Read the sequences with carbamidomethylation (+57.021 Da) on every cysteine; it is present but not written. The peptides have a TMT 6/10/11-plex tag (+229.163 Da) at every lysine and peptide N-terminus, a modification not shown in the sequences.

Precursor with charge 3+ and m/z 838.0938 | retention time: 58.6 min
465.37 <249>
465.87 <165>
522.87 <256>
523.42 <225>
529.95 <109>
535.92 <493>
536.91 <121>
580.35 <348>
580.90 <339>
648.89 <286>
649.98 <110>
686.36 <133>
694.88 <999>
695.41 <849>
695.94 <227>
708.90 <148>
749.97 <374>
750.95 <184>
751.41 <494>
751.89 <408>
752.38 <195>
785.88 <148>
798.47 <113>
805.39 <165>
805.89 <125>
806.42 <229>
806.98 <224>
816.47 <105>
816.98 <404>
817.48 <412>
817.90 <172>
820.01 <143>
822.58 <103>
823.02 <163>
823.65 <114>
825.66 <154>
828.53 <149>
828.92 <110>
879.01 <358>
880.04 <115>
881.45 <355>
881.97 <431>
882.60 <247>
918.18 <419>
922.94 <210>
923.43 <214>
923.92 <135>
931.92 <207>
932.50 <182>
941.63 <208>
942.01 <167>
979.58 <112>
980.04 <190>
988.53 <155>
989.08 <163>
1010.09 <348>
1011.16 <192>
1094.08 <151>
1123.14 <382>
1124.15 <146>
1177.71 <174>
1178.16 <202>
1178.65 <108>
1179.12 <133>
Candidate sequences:
1) NKNDDDNDIMETLCK: firm, 99%
PTMs: only the fixed ones; Chemical formula: C95[13C]12H177N24[15N]3O37S2; Error: +1.7 ppm; Intensity explained: 39%; Bonds covered: 8 of 14; Protein match: Secreted frizzled-related protein 2 (SFRP2, Q96HF1); Location: 177-191; Residues the ladder does not order: N1-D4, N7-D8, T12-L13, C14-K15
Labelled peaks:
- b4^2+, 465.37
- b5^2+, 522.87
- y2, 535.92
- y2 M+1, 536.91
- b6^2+, 580.35
- b8^2+, 694.88
- y4, 749.97
- y4 M+1, 750.95
- b9^2+, 751.41
- b10^2+, 817.48
- y5, 879.01
- y5 M+1, 880.04
- b11^2+, 881.97
- b13^2+, 988.53
- y6, 1010.09
- y6 M+1, 1011.16
- y7, 1123.14
- y7 M+1, 1124.15

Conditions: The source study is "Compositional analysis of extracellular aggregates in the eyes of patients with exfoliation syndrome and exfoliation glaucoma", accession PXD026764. The sample derives from Homo sapiens. The sample: material: lens capsule; fraction: 21% acetonitrile elution step. Digest: trypsin. For these measurements the instrument was Orbitrap Fusion and fragmentation was done by CID. MS2 resolution: low (0.5 m/z tolerance).